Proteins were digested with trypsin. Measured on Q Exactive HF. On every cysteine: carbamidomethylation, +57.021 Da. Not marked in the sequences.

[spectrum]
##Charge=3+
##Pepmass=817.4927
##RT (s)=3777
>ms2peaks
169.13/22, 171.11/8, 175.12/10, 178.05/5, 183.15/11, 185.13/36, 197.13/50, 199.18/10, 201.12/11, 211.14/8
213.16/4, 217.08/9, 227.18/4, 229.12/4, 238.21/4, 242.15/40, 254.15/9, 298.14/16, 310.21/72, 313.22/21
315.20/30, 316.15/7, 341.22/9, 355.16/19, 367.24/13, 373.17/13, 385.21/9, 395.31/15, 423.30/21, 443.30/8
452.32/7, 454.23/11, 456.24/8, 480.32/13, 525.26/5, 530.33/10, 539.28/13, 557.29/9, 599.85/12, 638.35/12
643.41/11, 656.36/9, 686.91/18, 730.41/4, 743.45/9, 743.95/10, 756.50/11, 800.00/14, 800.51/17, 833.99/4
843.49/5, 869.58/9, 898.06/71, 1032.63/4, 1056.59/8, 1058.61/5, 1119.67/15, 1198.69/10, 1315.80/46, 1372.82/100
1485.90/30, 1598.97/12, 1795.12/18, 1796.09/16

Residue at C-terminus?
The residue is lysine (K).

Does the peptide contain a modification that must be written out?
No modification to report.

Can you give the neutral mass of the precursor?
2449.456 Da, obtained as 3 × (m/z − 1.00728).

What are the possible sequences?
ALGVDTVPVLVGPVTYLLLSKPAK [0.99]

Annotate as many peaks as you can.
b2: 185.13
y2-NH3: 201.12
b3: 242.15
int. VGP: 254.15
int. VDT-H2O: 298.14
int. PVL: 310.21
a4: 313.22
y3: 315.20
int. VDT: 316.15
b4: 341.22
int. LVGP: 367.24
int. GVDT: 373.17
int. LGVD: 385.21
y4: 443.30
b5: 456.24
y5: 530.33
b6-H2O: 539.28
b6: 557.29
b7-H2O: 638.35
y6: 643.41
b7: 656.36
y14++: 743.45
y14++ M+1: 743.95
y7: 756.50
y15++: 800.00
y8: 869.58
y17++: 898.06
y14: 1485.90
y15: 1598.97

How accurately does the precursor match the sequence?
Calculated m/z: 817.4926; error: +0.1 ppm.

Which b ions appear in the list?
b2, b3, b4, b5, b6 and b7.

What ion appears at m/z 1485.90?
At m/z 1485.90: y14, corresponding to the last 14 residues (VGPVTYLLLSKPAK), charge 1+.

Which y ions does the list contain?
y3, y4, y5, y6, y7, y8, y14, y15 and y17.